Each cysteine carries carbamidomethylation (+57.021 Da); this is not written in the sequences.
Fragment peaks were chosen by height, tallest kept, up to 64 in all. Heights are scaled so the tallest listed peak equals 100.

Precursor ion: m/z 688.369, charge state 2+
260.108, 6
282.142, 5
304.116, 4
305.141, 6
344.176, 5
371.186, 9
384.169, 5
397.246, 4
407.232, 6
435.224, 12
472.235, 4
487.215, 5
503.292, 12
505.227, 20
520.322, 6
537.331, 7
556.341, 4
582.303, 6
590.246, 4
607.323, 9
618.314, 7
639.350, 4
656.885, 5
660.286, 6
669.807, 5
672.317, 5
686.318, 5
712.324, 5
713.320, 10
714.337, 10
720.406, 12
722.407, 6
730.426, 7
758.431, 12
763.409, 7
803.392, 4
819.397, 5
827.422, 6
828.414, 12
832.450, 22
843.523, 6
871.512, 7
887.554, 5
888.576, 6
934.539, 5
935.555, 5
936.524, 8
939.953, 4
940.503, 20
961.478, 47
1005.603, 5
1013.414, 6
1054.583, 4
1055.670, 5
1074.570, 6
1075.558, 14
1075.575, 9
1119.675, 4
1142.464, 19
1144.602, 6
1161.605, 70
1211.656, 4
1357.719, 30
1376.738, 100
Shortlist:
1. TISLEK[hydroxyisobutyryl]LENDK: 90%
Modified residues: hydroxyisobutyrylation on K6
Chemical formula: C59H102N14O23
Intensity explained: 30%
Cleavages seen: 6 of 10
Source protein: Enoyl-CoA delta isomerase 1, mitochondrial (Eci1, P42125)
Protein positions: 66-76
Precursor neutral mass: 1374.723 Da
Cleavage: one end was not made by the enzyme
Stretches of unproven order: T1-I2, E8-K11
Ions assigned:
397.246 → b4-H2O+
472.235 → y7-H2O++
487.215 → y4-H2O+
505.227 → y4+
618.314 → y5+
758.431 → b6+
832.450 → y6+
843.523 → a7+
871.512 → b7+
961.478 → y7+
1074.570 → y8+
1161.605 → y9+

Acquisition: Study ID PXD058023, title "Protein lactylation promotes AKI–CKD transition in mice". The sample was obtained from Mus musculus. Conditions of this sample: material: kidney. Protease: trypsin. MS instrument: timsTOF Pro. Note that fragments of known charge are reported as if singly charged.